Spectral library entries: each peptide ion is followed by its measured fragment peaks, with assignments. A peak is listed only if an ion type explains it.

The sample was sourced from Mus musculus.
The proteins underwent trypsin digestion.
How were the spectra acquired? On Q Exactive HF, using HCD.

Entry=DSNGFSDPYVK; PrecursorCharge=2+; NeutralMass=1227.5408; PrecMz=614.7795
#mass/charge|rel. int.|assignment
120.081|370|imm. F
129.103|600|y1-H2O
130.086|512|y1-NH3
136.076|845|imm. Y
147.113|768|y1
175.072|323|a2
203.066|180|b2
246.181|193|y2
360.193|125|int PYV
374.131|127|b4
506.299|999|y4
621.324|112|y5
708.355|460|y6
855.426|170|y7
912.444|279|y8
Confidence: secure, 99%